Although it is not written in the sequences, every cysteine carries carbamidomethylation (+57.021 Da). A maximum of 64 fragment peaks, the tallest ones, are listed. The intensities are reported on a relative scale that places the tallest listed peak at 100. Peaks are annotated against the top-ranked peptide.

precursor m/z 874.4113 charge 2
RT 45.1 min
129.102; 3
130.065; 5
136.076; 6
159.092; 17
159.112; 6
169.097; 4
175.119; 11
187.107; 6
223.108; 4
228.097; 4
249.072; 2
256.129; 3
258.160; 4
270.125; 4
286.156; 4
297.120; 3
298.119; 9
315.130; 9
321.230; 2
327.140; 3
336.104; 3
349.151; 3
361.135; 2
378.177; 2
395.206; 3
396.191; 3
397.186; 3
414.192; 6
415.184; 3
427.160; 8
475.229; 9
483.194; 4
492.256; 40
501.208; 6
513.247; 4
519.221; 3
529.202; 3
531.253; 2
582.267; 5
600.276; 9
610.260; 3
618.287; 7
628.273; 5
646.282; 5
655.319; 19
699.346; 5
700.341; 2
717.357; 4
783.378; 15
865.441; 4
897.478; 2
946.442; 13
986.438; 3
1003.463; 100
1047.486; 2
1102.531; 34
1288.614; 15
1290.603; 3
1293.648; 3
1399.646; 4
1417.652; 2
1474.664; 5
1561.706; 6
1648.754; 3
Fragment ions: {"136.08": "immonium Y", "159.09": "immonium W", "159.11": "a2+", "169.10": "b2-H2O+", "175.12": "y1+", "187.11": "b2+", "256.13": "b3-H2O+", "258.16": "WV-CO internal", "286.16": "WV internal", "349.15": "GYQ internal", "361.14": "SSGT[Formyl] internal", "378.18": "y3-NH3+", "395.21": "y3+", "475.23": "y4-NH3+", "492.26": "y4+", "618.29": "a6+", "628.27": "b6-H2O+", "646.28": "b6+", "655.32": "y5+", "783.38": "y6+", "946.44": "y7+", "986.44": "y8-NH3+", "1003.46": "y8+", "1102.53": "y9+", "1288.61": "y10+", "1399.65": "y11-H2O+", "1417.65": "y11+", "1474.66": "y12+", "1561.71": "y13+"}
Best hit: VSSGT[Formyl]WVGYQYPGYR (confidence 0.90)
Formula: C81H110N20O24
Error: +4.5 ppm
Intensity explained: 71%
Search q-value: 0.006
Species: Homo sapiens
Precursor neutral mass: 1746.808 Da
Residues whose order the peaks leave open: V1-S2, G13-Y14

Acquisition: Sample organism: Homo sapiens. The protease used was trypsin. Note that the data were acquired on Q Exactive with HCD fragmentation.